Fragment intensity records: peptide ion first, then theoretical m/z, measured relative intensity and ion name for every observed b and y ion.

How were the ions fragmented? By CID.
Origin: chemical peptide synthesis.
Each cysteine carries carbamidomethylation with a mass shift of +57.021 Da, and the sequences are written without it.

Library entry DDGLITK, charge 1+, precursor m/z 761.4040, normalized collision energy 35
(231.061,7) [b2] (248.160,16) [y2]
(288.083,32) [b3] (361.245,21) [y3]
(401.167,43) [b4] (474.329,5) [y4]
(514.251,12) [b5] (531.350,100) [y5]
(615.298,11) [b6] (646.377,49) [y6]

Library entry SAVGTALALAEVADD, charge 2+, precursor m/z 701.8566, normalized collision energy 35
(249.072,14) [y2] (258.145,5) [b3]
(320.109,13) [y3] (416.214,8) [b5]
(419.177,25) [y4] (487.251,9) [b6]
(548.220,57) [y5] (600.335,37) [b7]
(619.257,100) [y6] (671.372,69) [b8]
(732.341,73) [y7] (784.456,85) [b9]
(803.378,48) [y8] (855.493,63) [b10]
(916.462,20) [y9] (984.536,39) [b11]
(987.499,15) [y10] (1083.604,37) [b12]
(1088.547,2) [y11] (1145.568,23) [y12]
(1154.642,30) [b13] (1269.668,5) [b14]

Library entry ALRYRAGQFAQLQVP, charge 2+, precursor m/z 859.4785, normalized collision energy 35
(341.230,3) [b3] (456.282,1) [y4]
(458.759,2) [b8^2] (504.293,1) [b4]
(532.293,2) [b9^2] (567.812,3) [b10^2]
(631.841,12) [b11^2] (660.394,3) [b5]
(688.383,5) [b12^2] (731.431,3) [b6]
(752.413,92) [b13^2] (767.418,4) [y13^2]
(788.453,100) [b7] (802.446,58) [y7]
(823.960,4) [y14^2] (916.511,2) [b8]
(1214.664,2) [y11] (1375.759,1) [b12]
(1377.727,4) [y12]

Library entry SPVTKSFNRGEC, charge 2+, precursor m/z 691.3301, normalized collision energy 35
(284.160,6) [b3] (300.671,1) [b6^2]
(365.113,1) [y3] (374.205,3) [b7^2]
(385.208,16) [b4] (431.227,1) [b8^2]
(499.230,8) [y8^2] (509.277,2) [b9^2]
(513.303,10) [b5] (521.214,9) [y4]
(537.788,4) [b10^2] (549.753,29) [y9^2]
(599.288,36) [y10^2] (600.335,15) [b6]
(602.309,68) [b11^2] (635.257,26) [y5]
(647.814,45) [y11^2] (747.404,3) [b7]
(782.325,25) [y6] (869.357,100) [y7]
(997.452,25) [y8] (1017.548,6) [b9]
(1074.569,3) [b10] (1098.500,36) [y9]
(1197.568,4) [y10] (1203.612,10) [b11]

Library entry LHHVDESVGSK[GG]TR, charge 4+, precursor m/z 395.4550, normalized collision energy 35
(175.119,2) [y1] (244.142,1) [b4^2]
(251.150,3) [b2] (259.656,4) [y3^2]
(273.465,2) [b7^3] (276.167,15) [y2]
(301.656,9) [b5^2] (303.172,5) [y4^2]
(331.683,9) [y5^2] (354.505,1) [b10^3]
(366.177,7) [b6^2] (381.217,100) [y6^2]
(388.209,4) [b3] (409.693,7) [b7^2]
(424.733,1) [y7^2] (435.218,1) [b11^3]
(443.557,2) [y11^3] (459.227,10) [b8^2]
(468.900,1) [b12^3] (487.738,18) [b9^2]
(489.254,45) [y8^2] (518.305,4) [y3]
(531.254,4) [b10^2] (605.337,3) [y4]
(662.358,4) [y5] (818.379,2) [b7]

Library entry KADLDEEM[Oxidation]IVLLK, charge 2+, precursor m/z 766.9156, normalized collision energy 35
(260.197,33) [y2] (315.166,25) [b3]
(373.281,56) [y3] (428.250,27) [b4]
(472.349,31) [y4] (474.703,10) [b8^2]
(495.781,6) [y8^2] (531.245,31) [b9^2]
(543.277,73) [b5] (553.294,4) [y9^2]
(580.779,42) [b10^2] (585.433,15) [y5]
(609.836,10) [y10^2] (637.321,27) [b11^2]
(667.350,8) [y11^2] (672.320,29) [b6]
(693.863,17) [b12^2] (702.868,27) [y12^2]
(732.469,29) [y6] (801.362,21) [b7]
(861.511,27) [y7] (948.398,23) [b8]
(990.554,90) [y8] (1061.482,48) [b9]
(1105.581,65) [y9] (1160.550,100) [b10]
(1218.665,48) [y10] (1273.634,90) [b11]
(1333.692,48) [y11] (1386.719,58) [b12]
(1404.729,62) [y12]

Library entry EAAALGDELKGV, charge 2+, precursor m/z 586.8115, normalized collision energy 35
(175.108,5) [y2] (201.087,5) [b2]
(272.124,7) [b3] (303.203,16) [y3]
(343.161,9) [b4] (359.193,2) [y7^2]
(415.735,7) [y8^2] (416.287,14) [y4]
(451.253,15) [y9^2] (456.245,26) [b5]
(486.772,13) [y10^2] (499.761,12) [b10^2]
(513.267,8) [b6] (522.290,5) [y11^2]
(528.272,60) [b11^2] (545.329,10) [y5]
(628.294,3) [b7] (660.356,11) [y6]
(717.378,100) [y7] (757.336,7) [b8]
(830.462,32) [y8] (870.420,29) [b9]
(901.499,13) [y9] (972.536,9) [y10]
(998.515,25) [b10] (1043.573,2) [y11]
(1055.537,6) [b11]

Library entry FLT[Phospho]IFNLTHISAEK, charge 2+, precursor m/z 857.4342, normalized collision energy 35
(261.160,2) [b2] (276.155,4) [y2]
(347.193,6) [y3] (393.211,2) [y7^2]
(434.225,27) [y4] (442.174,15) [b3]
(547.309,20) [y5] (555.258,5) [b4]
(580.309,6) [y10^2] (636.851,18) [y11^2]
(640.826,2) [b10^2] (684.367,31) [y6]
(702.326,6) [b5] (727.358,25) [y12^2]
(783.900,18) [y13^2] (784.381,29) [b13^2]
(785.415,70) [y7] (816.369,25) [b6]
(898.499,25) [y8] (929.453,10) [b7]
(1012.542,53) [y9] (1030.501,4) [b8]
(1159.611,100) [y10] (1167.560,7) [b9]
(1272.695,24) [y11] (1280.644,22) [b10]
(1367.676,7) [b11] (1438.713,7) [b12]
(1453.709,5) [y12] (1566.793,4) [y13]
(1567.756,13) [b13]